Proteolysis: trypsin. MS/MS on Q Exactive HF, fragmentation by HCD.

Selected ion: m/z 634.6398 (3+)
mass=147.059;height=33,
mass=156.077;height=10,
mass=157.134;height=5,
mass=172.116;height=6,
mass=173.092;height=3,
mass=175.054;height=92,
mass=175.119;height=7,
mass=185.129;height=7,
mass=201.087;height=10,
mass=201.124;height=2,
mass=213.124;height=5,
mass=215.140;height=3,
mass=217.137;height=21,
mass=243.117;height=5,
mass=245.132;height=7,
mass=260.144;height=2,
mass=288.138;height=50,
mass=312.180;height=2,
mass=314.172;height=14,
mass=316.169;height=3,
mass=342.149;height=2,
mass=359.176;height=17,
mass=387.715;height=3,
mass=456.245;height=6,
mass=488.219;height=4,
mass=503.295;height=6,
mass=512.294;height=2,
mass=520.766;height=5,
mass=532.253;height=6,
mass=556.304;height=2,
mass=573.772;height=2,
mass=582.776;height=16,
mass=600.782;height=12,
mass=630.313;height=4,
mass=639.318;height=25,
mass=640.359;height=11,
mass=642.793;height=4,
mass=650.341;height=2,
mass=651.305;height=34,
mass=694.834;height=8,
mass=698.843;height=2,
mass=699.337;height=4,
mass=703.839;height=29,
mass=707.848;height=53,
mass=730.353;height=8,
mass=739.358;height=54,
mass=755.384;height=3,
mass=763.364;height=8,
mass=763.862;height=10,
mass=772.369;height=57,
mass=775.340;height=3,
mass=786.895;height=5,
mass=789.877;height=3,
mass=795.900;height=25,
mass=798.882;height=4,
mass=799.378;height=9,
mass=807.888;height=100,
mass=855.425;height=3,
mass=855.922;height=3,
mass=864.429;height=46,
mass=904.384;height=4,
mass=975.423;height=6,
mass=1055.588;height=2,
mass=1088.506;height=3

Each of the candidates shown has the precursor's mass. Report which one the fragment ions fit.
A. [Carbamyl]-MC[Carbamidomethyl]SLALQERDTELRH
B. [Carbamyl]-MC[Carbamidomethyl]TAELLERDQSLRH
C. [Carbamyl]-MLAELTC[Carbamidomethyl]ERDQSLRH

C ([Carbamyl]-MLAELTC[Carbamidomethyl]ERDQSLRH).

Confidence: 0.90
Fragment ions:
147.059 a1
156.077 y1
157.134 LA-CO internal
173.092 AE-CO internal
175.054 b1
185.129 LA internal
201.087 AE internal
201.124 SL internal
215.140 LT internal
260.144 a2
288.138 b2
312.180 y2
314.172 LAE internal
359.176 b3
456.245 y7^2
488.219 b4
512.294 y4
520.766 y8^2
600.782 y9^2
640.359 y5
642.793 y10-NH3^2
651.305 y10^2
698.843 y11-H2O^2
699.337 y11-NH3^2
707.848 y11^2
755.384 y6
763.364 y12-H2O^2
763.862 y12-NH3^2
772.369 y12^2
798.882 y13-H2O^2
799.378 y13-NH3^2
807.888 y13^2
855.425 y14-H2O^2
855.922 y14-NH3^2
864.429 y14^2